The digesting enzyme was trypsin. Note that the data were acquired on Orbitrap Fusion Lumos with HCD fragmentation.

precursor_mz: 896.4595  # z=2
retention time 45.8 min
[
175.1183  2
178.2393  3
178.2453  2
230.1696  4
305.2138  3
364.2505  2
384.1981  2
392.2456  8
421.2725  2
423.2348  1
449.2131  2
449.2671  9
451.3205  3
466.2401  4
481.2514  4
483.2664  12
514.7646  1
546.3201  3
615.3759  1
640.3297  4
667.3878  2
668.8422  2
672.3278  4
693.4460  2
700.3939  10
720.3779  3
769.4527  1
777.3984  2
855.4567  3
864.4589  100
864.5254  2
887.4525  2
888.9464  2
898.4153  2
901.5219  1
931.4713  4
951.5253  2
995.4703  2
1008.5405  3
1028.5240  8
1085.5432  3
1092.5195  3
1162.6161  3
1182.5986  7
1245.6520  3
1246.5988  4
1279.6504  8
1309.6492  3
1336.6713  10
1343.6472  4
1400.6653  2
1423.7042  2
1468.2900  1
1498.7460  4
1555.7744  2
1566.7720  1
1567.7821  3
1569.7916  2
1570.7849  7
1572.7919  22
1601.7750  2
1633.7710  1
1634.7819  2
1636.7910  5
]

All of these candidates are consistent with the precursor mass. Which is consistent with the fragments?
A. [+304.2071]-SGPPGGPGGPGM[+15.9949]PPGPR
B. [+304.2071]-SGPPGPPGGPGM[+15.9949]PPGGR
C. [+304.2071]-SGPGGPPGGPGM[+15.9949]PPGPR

Answer: B, [+304.2071]-SGPPGPPGGPGM[+15.9949]PPGGR.

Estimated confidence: 0.99
Peak assignments:
| m/z | ion |
|---|---|
| 864.4589 | prec-CH4SO++ |
| 483.2664 | y5 |
| 1336.6713 | y16-CH4SO |
| 700.3939 | b5 |
| 449.2671 | b2 |
| 1028.5240 | y12-CH4SO |
| 1279.6504 | y15-CH4SO |
| 392.2456 | b1 |
| 1182.5986 | y14-CH4SO |
| 672.3278 | y15++ |
| 1343.6472 | y15 |
| 640.3297 | y15-CH4SO++ |
| 931.4713 | y11-CH4SO |
| 466.2401 | y5-NH3 |
| 1246.5988 | y14 |
| 1085.5432 | y13-CH4SO |
| 720.3779 | y8-CH4SO |
| 1092.5195 | y12 |
| 305.2138 | whole tag |
| 1245.6520 | b12-CH4SO |
| 546.3201 | b3 |
| 1162.6161 | b11 |
| 1008.5405 | b9 |
| 1309.6492 | b12 |
| 364.2505 | a1 |
| 175.1183 | y1 |
| 995.4703 | y11 |
| 777.3984 | y9-CH4SO |
| 887.4525 | prec-H2O++ |
| 421.2725 | a2 |
| 951.5253 | b8 |
| 898.4153 | y10 |
| 1400.6653 | y16 |